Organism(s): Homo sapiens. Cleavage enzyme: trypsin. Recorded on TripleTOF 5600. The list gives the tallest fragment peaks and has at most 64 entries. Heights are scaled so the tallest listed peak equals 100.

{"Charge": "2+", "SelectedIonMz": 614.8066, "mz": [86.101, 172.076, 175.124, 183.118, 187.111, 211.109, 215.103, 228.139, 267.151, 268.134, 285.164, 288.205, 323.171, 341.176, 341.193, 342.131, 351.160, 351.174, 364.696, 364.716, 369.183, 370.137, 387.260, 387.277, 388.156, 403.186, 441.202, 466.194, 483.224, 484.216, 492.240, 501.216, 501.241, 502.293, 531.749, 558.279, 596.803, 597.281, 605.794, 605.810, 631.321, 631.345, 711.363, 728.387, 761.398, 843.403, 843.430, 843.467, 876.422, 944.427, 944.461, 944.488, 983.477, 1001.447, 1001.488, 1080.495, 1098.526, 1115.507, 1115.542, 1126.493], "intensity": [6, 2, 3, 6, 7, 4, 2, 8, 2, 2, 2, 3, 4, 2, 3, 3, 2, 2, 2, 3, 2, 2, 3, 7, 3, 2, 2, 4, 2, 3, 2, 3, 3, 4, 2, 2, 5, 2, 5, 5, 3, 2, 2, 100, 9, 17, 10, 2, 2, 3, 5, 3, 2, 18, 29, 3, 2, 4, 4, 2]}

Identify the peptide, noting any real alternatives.
LNGTDPEDVIR, confident

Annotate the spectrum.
{"211.109": "b2-NH3", "215.103": "internal DV", "268.134": "b3-NH3", "288.205": "y2", "342.131": "internal DPE", "364.696": "y6^2", "369.183": "b4-NH3", "387.277": "y3", "441.202": "internal PEDV", "483.224": "b5-H2O", "492.240": "y9-H2O^2", "501.241": "y9^2", "502.293": "y4", "558.279": "y10^2", "605.810": "prec-H2O^2", "631.345": "y5", "711.363": "y6-NH3", "728.387": "y6", "843.430": "y7", "944.461": "y8", "983.477": "y9-H2O", "1001.488": "y9", "1098.526": "y10-NH3", "1115.542": "y10"}